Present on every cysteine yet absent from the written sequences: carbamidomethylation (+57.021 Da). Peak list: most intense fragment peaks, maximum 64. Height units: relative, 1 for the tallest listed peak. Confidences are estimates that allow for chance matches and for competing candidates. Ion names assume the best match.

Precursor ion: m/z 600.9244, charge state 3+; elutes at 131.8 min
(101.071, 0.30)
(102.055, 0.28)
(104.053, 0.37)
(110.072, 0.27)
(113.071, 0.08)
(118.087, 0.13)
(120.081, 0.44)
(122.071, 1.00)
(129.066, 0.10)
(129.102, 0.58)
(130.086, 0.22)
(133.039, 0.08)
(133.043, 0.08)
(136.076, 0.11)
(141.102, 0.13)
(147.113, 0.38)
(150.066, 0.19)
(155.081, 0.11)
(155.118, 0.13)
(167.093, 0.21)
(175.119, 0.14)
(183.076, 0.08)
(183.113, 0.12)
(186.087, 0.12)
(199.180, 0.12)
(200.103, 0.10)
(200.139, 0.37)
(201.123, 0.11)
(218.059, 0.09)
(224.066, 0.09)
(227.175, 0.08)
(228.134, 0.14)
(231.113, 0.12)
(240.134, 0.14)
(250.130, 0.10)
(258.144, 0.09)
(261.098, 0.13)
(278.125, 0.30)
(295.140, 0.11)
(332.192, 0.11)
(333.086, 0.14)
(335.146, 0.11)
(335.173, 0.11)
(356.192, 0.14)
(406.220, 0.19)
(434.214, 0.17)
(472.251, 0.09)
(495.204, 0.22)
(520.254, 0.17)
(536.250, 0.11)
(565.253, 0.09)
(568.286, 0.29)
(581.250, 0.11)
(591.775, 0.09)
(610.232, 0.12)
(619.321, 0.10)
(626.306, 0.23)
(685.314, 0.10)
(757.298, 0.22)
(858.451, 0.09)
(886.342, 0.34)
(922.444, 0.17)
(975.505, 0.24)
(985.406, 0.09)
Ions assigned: immonium Q 101.071; immonium E 102.055; immonium M 104.053; immonium F 120.081; y1-18 129.102; y1-17 130.086; immonium C(cam) 133.043; y1 147.113; a2 200.139; b2 228.134; internal-DCG 333.086; y3 335.173; b3 356.192; y4 495.204; y5 610.232; b6 685.314; y6 757.298; y7 886.342; y8 985.406
Interpretation: NIQAEEMVEFDCGMK - very strong, 99%
Modifications: only the fixed ones
Chemical formula: C74H117N19O27S3
Theoretical neutral mass: 1799.7528 Da
Cleavages seen: 10 of 14
Organism: Brugia malayi

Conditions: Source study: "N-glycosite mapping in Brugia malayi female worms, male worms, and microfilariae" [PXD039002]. Material from Brugia malayi was analysed. Experimental condition: material: whole worms; time: adult male; treatment: PNGase F deglycosylation in 18O water; extract: total tryptic peptides (no enrichment). The proteins underwent trypsin digestion. Data were collected on Q Exactive.